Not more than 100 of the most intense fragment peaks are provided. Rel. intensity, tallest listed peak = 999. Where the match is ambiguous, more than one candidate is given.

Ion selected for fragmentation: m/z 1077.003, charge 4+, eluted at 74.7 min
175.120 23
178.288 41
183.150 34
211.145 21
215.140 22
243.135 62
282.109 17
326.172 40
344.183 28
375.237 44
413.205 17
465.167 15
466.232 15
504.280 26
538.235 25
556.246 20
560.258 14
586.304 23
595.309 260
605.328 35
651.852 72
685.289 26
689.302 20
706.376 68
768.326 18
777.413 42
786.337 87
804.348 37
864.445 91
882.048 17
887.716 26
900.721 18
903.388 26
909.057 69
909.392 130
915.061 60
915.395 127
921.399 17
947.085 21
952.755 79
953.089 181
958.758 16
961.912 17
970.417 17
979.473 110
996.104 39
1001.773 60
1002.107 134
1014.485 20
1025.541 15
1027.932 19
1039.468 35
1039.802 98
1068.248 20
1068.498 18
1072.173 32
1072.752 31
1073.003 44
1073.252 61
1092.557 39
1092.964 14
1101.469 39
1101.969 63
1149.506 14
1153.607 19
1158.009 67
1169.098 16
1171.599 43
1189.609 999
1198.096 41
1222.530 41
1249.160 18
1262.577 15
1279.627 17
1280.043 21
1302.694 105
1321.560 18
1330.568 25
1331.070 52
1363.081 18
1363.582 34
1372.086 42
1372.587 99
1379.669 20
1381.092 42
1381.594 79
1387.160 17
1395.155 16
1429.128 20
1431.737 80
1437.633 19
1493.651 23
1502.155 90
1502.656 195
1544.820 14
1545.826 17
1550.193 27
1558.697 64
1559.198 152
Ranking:
1) EPISM[Oxidation]ETPIGDDEDSHLGDFIEDTTLELPLDSATTESLR (0.98)
PTMs: oxidation on M5
Molecular formula: C182H286N44O74S
Calculated mass: 4303.9690 Da
Share of listed intensity explained: 69%
Bonds covered: 22 of 38
Species: Escherichia coli
Precursor neutral mass: 4303.983 Da
Order not fixed by the main ion series: E1-T7, P8-I9, G10-G18, S37-L38
Matched peaks:
175.120,y1+
183.150,int. PI-CO
211.145,int. PI
215.140,int. TL
243.135,int. IE
326.172,int. PLD
344.183,int. TLE
375.237,y3+
413.205,int. PLDS
465.167,int. SM[Oxidation]ET
504.280,y4+
556.246,b5-H2O+
586.304,y11-H2O++
595.309,y11++
605.328,y5+
651.852,y12++
685.289,b6-H2O+
706.376,y6+
777.413,y7+
786.337,b7-H2O+
804.348,b7+
864.445,y8+
970.417,b18++
979.473,y9+
1014.485,b9+
1027.932,b19++
1072.752,precursor-NH3++++
1073.003,precursor-NH3++++ M+1
1073.252,precursor-NH3++++ M+2
1092.557,y10+
1101.469,b20++
1101.969,b20++ M+1
1158.009,b21++
1171.599,y11-H2O+
1189.609,y11+
1222.530,b22++
1280.043,b23++
1302.694,y12+
1321.560,b24-H2O++
1330.568,b24++
1331.070,b24++ M+1
1372.086,b25-H2O++
1372.587,b25-H2O++ M+1
1381.092,b25++
1381.594,b25++ M+1
1431.737,y13+
1437.633,b26++
1502.155,b27++
1502.656,b27++ M+1
1544.820,y14+
1545.826,y14+ M+1
1558.697,b28++
1559.198,b28++ M+1

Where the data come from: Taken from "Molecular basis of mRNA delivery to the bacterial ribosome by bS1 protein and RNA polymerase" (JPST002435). In terms of species, the sample is from Escherichia coli. Proteins were proteolysed with trypsin. Instrument and fragmentation method: Orbitrap Fusion Lumos, HCD.